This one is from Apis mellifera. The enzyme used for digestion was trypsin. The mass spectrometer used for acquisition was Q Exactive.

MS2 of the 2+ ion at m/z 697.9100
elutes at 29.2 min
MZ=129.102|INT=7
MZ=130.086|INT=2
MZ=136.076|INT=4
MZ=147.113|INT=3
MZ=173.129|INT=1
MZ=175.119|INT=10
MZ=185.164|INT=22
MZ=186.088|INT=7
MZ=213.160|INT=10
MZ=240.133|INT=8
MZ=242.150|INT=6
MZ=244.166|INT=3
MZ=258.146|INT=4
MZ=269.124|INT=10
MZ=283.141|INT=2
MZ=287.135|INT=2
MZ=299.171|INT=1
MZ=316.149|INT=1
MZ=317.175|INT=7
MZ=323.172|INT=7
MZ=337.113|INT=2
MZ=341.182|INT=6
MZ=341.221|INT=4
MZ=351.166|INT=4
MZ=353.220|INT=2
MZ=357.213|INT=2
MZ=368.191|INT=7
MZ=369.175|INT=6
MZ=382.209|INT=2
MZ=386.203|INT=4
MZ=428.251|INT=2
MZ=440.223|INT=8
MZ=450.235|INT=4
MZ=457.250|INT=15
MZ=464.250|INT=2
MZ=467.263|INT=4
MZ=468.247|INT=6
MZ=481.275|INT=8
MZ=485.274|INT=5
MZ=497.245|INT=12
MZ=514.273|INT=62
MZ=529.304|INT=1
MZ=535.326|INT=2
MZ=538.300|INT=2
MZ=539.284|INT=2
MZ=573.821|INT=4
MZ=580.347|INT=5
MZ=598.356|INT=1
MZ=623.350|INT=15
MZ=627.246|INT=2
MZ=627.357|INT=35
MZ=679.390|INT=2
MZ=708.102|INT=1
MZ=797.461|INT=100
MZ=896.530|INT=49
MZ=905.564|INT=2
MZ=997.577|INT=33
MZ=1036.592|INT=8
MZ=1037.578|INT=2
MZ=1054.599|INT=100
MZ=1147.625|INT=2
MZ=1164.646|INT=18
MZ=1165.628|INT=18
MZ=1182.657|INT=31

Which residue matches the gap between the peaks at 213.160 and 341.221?
Between the peaks lies a gap of 128.061, matching glutamine (Q), for which the residue mass is 128.059.

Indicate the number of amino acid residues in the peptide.
14 residues in total.

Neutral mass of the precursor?
The value is 1393.805 Da, the product of (m/z − 1.00728) and 2.

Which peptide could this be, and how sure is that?
  VLQGTVVAIGPGQR: high

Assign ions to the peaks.
y(1) 175.12
y(4) 457.25
y(5) 514.27
y(6) 627.36
y(8) 797.46
y(9) 896.53
y(10) 997.58
y(11) 1054.60
y(12) 1182.66
b(2) 213.16
b(3) 341.22
b(6) 598.36
y(4)-NH3 440.22
y(5)-NH3 497.25
y(11)-H2O 1036.59
y(11)-NH3 1037.58
y(12)-H2O 1164.65
y(12)-NH3 1165.63
b(5)-H2O 481.28
b(6)-H2O 580.35
a(2) 185.16
QG internal 186.09
GTV-H2O internal 240.13
LQ internal 242.15
GTV internal 258.15
QGT-H2O internal 269.12
PGQ internal 283.14
QGT internal 287.14
LQG internal 299.17
GTVV internal 357.21
QGTV internal 386.20

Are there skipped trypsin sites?
Missed sites: 0.

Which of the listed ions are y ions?
y1, y4, y5, y6, y8, y9, y10, y11 and y12.

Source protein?
10 kDa heat shock protein, mitochondrial (552531, A0A7M7RB30), residues 42 to 55.

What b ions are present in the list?
b2, b3 and b6.